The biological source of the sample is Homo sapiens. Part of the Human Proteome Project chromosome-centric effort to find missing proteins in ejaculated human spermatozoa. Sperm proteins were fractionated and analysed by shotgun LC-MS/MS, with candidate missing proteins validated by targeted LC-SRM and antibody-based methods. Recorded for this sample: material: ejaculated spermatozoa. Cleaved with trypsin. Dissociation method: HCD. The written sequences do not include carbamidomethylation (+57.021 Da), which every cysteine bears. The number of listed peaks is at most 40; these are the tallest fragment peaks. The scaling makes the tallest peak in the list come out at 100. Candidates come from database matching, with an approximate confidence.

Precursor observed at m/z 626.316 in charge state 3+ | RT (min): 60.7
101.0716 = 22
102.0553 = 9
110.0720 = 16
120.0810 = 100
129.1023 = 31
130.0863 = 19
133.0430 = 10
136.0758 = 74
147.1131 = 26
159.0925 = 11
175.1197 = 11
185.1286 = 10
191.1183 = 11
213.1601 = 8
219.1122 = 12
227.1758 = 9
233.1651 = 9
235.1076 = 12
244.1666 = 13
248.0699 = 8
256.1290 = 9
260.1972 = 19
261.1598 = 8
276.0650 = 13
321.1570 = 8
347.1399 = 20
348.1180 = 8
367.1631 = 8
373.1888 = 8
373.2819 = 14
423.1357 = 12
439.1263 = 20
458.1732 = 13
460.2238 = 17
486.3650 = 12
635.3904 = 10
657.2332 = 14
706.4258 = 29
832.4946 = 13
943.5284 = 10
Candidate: FAYCDFIQSCVLLLK
Confidence: 99%
Formula: C87H133N19O23S2; Monoisotopic mass: 1875.9263 Da; Bond coverage: 7 of 14; Source protein: EF-hand calcium-binding domain-containing protein 6 (EFCAB6, Q5THR3); Residues: 1379-1393; Observed mass: 1875.926 Da; Order taken from the database: F1-A2, Y3-D5, F6-Q8, S9-V11
Ions assigned: imm(Q) 101.0716; imm(F) 120.0810; y1-H2O 129.1023; y1-NH3 130.0863; imm(C(cam)) 133.0430; imm(Y) 136.0758; y1 147.1131; a2 191.1183; internal-VL 213.1601; b2 219.1122; internal-LL 227.1758; internal-FI-CO 233.1651; internal-AY 235.1076; internal-SC 248.0699; y2 260.1972; internal-FI 261.1598; internal-CD 276.0650; internal-SCV 347.1399; internal-CVL 373.1888; y3 373.2819; internal-CDF 423.1357; internal-YCD 439.1263; internal-SCVL 460.2238; y4 486.3650; b5 657.2332; y7 832.4946; y8-NH3 943.5284